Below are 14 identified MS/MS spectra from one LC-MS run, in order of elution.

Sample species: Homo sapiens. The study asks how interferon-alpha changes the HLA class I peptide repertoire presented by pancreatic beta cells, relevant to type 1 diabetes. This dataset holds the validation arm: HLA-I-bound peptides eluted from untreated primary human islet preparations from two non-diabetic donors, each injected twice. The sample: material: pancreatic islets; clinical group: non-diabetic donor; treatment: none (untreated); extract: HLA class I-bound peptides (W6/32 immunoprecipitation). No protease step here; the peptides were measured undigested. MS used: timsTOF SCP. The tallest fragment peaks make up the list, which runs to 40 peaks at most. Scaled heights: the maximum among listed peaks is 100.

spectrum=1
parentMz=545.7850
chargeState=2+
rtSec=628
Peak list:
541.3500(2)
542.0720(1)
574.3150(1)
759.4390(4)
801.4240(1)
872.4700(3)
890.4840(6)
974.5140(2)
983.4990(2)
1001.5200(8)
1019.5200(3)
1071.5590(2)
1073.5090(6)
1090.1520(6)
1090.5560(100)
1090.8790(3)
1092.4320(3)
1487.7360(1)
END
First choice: AEMGKNLKEA, probability 0.99
PTMs: none
Molecular formula: C45H79N13O16S
Bond coverage: 6 of 9
Order taken from the database: G4-K5, N6-K8
Annotation: y5 at 574.3150; y7 at 759.4390; b8 at 872.4700; y8 at 890.4840; b9-H2O at 983.4990; b9 at 1001.5200; y9 at 1019.5200; parent at 1090.5560

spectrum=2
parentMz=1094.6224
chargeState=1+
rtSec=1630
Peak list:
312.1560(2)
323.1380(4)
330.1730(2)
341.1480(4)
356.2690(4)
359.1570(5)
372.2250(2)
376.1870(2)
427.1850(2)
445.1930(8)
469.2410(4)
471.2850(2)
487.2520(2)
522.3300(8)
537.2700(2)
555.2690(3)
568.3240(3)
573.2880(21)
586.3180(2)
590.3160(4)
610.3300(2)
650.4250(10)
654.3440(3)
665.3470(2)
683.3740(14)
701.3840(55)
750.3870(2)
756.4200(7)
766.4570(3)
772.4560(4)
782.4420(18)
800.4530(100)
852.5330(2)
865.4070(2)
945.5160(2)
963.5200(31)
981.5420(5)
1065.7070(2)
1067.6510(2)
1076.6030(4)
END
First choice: TLDDKKVYL, probability 0.99
PTMs: none
Molecular formula: C50H83N11O16
Bond coverage: 5 of 8
Order taken from the database: T1-D4
Annotation: internal-KKV at 356.2690; internal-DDK at 359.1570; internal-DKK at 372.2250; b4-H2O at 427.1850; b4 at 445.1930; internal-DDKK at 487.2520; y4 at 522.3300; b5 at 573.2880; y5 at 650.4250; b6-H2O at 683.3740; b6 at 701.3840; a7 at 772.4560; b7-H2O at 782.4420; b7 at 800.4530; b8 at 963.5200; parent-H2O at 1076.6030

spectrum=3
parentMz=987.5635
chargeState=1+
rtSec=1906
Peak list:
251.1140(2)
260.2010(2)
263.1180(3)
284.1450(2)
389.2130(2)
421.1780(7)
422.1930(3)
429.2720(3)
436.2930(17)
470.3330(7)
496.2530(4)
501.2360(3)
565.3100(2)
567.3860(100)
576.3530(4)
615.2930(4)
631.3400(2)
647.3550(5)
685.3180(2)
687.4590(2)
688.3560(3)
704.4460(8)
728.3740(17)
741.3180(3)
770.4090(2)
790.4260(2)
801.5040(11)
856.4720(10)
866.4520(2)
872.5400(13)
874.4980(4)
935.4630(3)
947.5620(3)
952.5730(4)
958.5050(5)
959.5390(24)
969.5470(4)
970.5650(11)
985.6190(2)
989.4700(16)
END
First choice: DAPHPPLKI, probability 0.99
PTMs: none
Molecular formula: C46H74N12O12
Bond coverage: 8 of 8
Order taken from the database: none
Annotation: y2 at 260.2010; b4 at 421.1780; internal-PPLK at 436.2930; y4 at 470.3330; y5 at 567.3860; b6 at 615.2930; y6 at 704.4460; b7 at 728.3740; y7 at 801.5040; b8 at 856.4720; y8 at 872.5400; parent-H2O at 969.5470

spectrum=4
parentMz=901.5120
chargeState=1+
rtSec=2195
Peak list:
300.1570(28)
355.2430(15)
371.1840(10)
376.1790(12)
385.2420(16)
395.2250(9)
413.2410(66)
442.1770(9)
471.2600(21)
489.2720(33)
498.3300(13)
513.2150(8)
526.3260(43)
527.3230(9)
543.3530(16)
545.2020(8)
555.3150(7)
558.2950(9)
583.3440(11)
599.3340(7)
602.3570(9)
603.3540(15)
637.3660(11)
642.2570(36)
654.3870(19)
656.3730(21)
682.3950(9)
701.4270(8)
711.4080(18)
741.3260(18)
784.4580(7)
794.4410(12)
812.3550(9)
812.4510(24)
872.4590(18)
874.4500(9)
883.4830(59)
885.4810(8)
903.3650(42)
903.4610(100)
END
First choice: AEVILQGTA, probability 0.99
PTMs: none
Molecular formula: C39H68N10O14
Bond coverage: 7 of 8
Order taken from the database: A1-E2
Annotation: b3 at 300.1570; y4 at 376.1790; a4 at 385.2420; b4-H2O at 395.2250; b4 at 413.2410; y5-H2O at 471.2600; y5 at 489.2720; a5 at 498.3300; b5 at 526.3260; b5 iso1 at 527.3230; y6 at 602.3570; b6-NH3 at 637.3660; b6 at 654.3870; y7 at 701.4270; b7 at 711.4080; a8 at 784.4580; b8-H2O at 794.4410; b8 at 812.4510; parent-H2O at 883.4830

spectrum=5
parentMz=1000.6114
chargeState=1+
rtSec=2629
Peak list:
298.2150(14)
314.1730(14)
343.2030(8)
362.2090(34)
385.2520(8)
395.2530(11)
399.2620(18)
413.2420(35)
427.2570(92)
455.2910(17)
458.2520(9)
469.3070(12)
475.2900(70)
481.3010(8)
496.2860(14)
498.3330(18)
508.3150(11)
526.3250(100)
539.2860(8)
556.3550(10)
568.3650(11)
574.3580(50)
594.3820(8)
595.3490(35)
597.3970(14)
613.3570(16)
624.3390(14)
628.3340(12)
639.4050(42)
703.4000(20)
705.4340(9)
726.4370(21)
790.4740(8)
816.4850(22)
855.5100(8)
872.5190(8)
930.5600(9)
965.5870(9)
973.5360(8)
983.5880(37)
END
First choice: ALLEVLSQK, probability 0.99
PTMs: none
Molecular formula: C45H81N11O14
Bond coverage: 6 of 8
Order taken from the database: A1-L2, Q8-K9
Annotation: b3 at 298.2150; y3 at 362.2090; a4 at 399.2620; b4 at 427.2570; internal-LLEV at 455.2910; y4 at 475.2900; a5 at 498.3330; b5-H2O at 508.3150; b5 at 526.3250; y5 at 574.3580; b6 at 639.4050; y6 at 703.4000; b7 at 726.4370; y7 at 816.4850; parent-NH3 at 983.5880

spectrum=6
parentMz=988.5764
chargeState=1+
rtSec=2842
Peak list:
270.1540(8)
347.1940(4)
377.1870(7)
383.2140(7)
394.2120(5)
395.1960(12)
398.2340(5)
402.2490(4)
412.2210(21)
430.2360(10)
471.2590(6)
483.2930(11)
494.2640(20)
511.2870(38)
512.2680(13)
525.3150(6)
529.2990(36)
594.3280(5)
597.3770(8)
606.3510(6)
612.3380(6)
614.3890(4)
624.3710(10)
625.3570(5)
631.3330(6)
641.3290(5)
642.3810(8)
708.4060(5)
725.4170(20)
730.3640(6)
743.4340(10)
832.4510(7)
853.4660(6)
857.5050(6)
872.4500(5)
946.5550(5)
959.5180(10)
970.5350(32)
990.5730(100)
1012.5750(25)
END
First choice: QLSTVITQV, probability 0.99
PTMs: none
Molecular formula: C43H77N11O15
Bond coverage: 4 of 8
Order taken from the database: Q1-T4, Q8-V9
Annotation: y3 at 347.1940; b4-H2O at 412.2210; b4 at 430.2360; b5-H2O at 511.2870; b5-NH3 at 512.2680; b5 at 529.2990; a6 at 614.3890; b6-H2O at 624.3710; b6-NH3 at 625.3570; b6 at 642.3810; b7-H2O at 725.4170; b7 at 743.4340

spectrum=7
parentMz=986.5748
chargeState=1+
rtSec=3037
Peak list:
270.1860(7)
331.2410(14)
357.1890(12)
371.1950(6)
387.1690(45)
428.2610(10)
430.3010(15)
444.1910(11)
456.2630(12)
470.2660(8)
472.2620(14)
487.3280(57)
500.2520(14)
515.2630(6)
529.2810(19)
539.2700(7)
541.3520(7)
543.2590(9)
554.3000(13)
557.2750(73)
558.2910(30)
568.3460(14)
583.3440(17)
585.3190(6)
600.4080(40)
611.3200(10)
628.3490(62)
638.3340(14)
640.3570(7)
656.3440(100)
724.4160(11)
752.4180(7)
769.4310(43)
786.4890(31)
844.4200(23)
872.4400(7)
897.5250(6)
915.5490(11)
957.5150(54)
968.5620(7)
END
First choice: AEWLGVLKA, probability 0.99
PTMs: none
Molecular formula: C47H75N11O12
Bond coverage: 8 of 8
Order taken from the database: none
Annotation: internal-LGV at 270.1860; y3 at 331.2410; internal-WLG at 357.1890; b3 at 387.1690; y4 at 430.3010; internal-WLGV at 456.2630; a4 at 472.2620; y5 at 487.3280; b4 at 500.2520; a5 at 529.2810; b5-H2O at 539.2700; b5 at 557.2750; y6 at 600.4080; a6 at 628.3490; b6-H2O at 638.3340; b6 at 656.3440; b7 at 769.4310; y7 at 786.4890; b8 at 897.5250; y8 at 915.5490; parent-H2O at 968.5620

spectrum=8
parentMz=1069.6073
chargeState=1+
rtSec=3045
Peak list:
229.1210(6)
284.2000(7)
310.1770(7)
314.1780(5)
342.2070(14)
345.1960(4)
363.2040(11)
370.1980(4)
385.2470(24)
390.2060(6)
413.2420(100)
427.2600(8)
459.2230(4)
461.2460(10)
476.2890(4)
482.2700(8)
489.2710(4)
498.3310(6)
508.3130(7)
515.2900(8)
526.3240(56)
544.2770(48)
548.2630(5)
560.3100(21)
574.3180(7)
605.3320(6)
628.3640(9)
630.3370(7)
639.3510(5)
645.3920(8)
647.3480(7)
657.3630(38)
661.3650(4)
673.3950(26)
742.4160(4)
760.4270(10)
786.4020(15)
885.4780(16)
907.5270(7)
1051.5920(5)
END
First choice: AIVEIFSKY, probability 0.99
PTMs: none
Molecular formula: C52H80N10O14
Bond coverage: 6 of 8
Order taken from the database: A1-I2, K8-Y9
Annotation: internal-VE at 229.1210; b3 at 284.2000; y2 at 310.1770; internal-IVE at 342.2070; internal-FSK-H2O at 345.1960; internal-FSK at 363.2040; a4 at 385.2470; internal-EIF at 390.2060; b4 at 413.2420; internal-IFSK at 476.2890; internal-VEIF at 489.2710; a5 at 498.3310; b5-H2O at 508.3130; b5 at 526.3240; y4 at 544.2770; y5-H2O at 639.3510; a6 at 645.3920; y5 at 657.3630; b6 at 673.3950; b7-H2O at 742.4160; b7 at 760.4270; y6 at 786.4020; y7 at 885.4780; parent-H2O at 1051.5920

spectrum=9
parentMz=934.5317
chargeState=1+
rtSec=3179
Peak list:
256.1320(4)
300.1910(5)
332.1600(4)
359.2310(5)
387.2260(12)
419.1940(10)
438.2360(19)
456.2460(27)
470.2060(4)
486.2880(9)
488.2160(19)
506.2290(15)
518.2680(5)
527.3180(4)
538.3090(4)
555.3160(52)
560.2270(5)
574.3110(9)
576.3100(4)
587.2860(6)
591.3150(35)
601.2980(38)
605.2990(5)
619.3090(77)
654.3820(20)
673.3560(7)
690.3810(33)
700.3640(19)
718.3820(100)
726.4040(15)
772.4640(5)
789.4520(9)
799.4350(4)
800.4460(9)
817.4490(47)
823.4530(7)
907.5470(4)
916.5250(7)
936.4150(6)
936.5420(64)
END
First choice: YPASSLVVV, probability 0.99
PTMs: none
Molecular formula: C44H71N9O13
Bond coverage: 6 of 8
Order taken from the database: Y1-A3
Annotation: internal-PAS at 256.1320; internal-SLV at 300.1910; b3 at 332.1600; internal-SSLV at 387.2260; b4 at 419.1940; internal-PASSL at 456.2460; b5-H2O at 488.2160; b5 at 506.2290; internal-PASSLV at 555.3160; a6 at 591.3150; b6-H2O at 601.2980; b6 at 619.3090; a7 at 690.3810; b7-H2O at 700.3640; b7 at 718.3820; a8 at 789.4520; b8-H2O at 799.4350; b8 at 817.4490; parent-H2O at 916.5250

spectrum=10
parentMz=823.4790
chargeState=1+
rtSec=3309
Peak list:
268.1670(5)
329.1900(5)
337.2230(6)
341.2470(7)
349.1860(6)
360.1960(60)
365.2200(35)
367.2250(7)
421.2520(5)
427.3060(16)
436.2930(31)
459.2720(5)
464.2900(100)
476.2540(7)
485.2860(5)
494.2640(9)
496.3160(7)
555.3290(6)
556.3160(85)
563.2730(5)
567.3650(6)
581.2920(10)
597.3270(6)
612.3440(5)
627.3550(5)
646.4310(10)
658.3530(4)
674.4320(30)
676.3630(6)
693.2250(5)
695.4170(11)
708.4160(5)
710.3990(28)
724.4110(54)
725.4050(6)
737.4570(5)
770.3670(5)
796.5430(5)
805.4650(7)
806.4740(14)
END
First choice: VPAPVPLM, probability 0.99
PTMs: none
Molecular formula: C39H66N8O9S
Bond coverage: 6 of 7
Order taken from the database: P6-L7
Annotation: b3 at 268.1670; a4 at 337.2230; y3 at 360.1960; b4 at 365.2200; a5 at 436.2930; y4 at 459.2720; b5 at 464.2900; y5 at 556.3160; y6 at 627.3550; a7 at 646.4310; b7 at 674.4320; y7 at 724.4110; y7 iso1 at 725.4050; parent-H2O at 805.4650

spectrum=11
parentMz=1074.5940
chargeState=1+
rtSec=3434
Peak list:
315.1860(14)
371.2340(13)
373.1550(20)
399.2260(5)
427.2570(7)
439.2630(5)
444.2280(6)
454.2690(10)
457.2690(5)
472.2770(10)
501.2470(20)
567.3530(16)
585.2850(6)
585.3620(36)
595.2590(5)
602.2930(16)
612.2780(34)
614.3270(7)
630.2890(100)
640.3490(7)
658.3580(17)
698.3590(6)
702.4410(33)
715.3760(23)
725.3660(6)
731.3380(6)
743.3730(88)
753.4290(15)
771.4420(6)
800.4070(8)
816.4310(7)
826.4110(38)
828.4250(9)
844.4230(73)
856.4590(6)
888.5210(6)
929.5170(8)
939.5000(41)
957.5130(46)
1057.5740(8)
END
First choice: DAWKELTIV, probability 0.99
PTMs: none
Molecular formula: C50H79N11O15
Bond coverage: 7 of 8
Order taken from the database: D1-A2
Annotation: internal-WK at 315.1860; internal-KEL at 371.2340; b3 at 373.1550; internal-WKE at 444.2280; internal-ELTI at 457.2690; internal-KELT at 472.2770; b4 at 501.2470; a5 at 602.2930; b5-H2O at 612.2780; b5 at 630.2890; y6 at 702.4410; a6 at 715.3760; b6-H2O at 725.3660; b6 at 743.3730; a7 at 816.4310; b7-H2O at 826.4110; b7 at 844.4230; y7 at 888.5210; a8 at 929.5170; b8-H2O at 939.5000; b8 at 957.5130

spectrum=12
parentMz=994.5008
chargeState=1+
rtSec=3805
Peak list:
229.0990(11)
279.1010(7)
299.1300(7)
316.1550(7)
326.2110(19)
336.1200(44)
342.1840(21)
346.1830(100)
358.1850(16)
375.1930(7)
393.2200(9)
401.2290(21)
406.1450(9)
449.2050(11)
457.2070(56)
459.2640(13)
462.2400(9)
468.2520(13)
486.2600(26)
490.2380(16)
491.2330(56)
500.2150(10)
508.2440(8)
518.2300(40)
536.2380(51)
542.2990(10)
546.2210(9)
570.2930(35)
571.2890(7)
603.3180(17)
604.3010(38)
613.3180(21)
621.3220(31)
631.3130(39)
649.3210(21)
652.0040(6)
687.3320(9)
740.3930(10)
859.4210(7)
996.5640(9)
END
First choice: SLGYDLPMV, probability 0.90
PTMs: none
Molecular formula: C45H71N9O14S
Bond coverage: 2 of 8
Order taken from the database: S1-D5, P7-V9
Annotation: internal-GYD at 336.1200; internal-LPM at 342.1840; y3 at 346.1830; internal-LGYD at 449.2050; internal-DLPM at 457.2070; y4 at 459.2640; a5 at 508.2440; b5-H2O at 518.2300; b5 at 536.2380; a6 at 621.3220; b6-H2O at 631.3130; b6 at 649.3210; b8-H2O at 859.4210

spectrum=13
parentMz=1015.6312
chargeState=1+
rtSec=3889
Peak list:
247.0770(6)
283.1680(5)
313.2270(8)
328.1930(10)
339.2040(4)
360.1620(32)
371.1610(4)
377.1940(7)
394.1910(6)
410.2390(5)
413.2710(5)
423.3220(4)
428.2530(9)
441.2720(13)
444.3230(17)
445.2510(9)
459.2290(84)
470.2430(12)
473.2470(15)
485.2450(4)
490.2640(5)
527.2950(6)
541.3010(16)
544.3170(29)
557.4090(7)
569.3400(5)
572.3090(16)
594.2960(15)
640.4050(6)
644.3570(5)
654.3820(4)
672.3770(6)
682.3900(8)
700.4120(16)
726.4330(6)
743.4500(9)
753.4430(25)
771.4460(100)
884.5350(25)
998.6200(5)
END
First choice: VLMDLKALL, probability 0.90; alternatively SEKNLKALL, probability 0.10
Different peptides fit this precursor.
PTMs: none
Molecular formula: C47H86N10O12S
Bond coverage: 5 of 8
Order taken from the database: V1-D4
Annotation (first sequence): internal-MD at 247.0770; internal-LKA at 313.2270; internal-LMD at 360.1620; internal-DLKA at 428.2530; y4 at 444.3230; b4 at 459.2290; internal-LMDL at 473.2470; a5 at 544.3170; y5 at 557.4090; b5 at 572.3090; b6-H2O at 682.3900; b6 at 700.4120; a7 at 743.4500; b7-H2O at 753.4430; b7 at 771.4460; b8 at 884.5350; parent-NH3 at 998.6200

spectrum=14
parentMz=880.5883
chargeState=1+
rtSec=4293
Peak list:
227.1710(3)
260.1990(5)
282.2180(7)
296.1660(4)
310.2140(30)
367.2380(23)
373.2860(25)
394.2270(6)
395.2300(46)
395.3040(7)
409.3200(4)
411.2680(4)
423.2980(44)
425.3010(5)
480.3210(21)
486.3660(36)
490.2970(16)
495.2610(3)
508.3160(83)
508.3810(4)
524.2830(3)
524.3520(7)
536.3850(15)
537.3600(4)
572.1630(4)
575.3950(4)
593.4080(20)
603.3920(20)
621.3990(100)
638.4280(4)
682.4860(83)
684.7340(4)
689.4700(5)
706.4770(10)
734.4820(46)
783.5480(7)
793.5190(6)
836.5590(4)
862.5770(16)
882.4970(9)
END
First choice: PTPVILLK, probability 0.99
PTMs: none
Molecular formula: C43H77N9O10
Bond coverage: 7 of 7
Order taken from the database: none
Annotation: y2 at 260.1990; b3 at 296.1660; internal-PVI at 310.2140; a4 at 367.2380; y3 at 373.2860; b4 at 395.2300; internal-TPVI at 411.2680; internal-PVIL at 423.2980; a5 at 480.3210; y4 at 486.3660; b5-H2O at 490.2970; b5 at 508.3160; internal-PVILL at 536.3850; a6 at 593.4080; b6-H2O at 603.3920; b6 at 621.3990; y6 at 682.4860; b7 at 734.4820; y7 at 783.5480; parent-H2O at 862.5770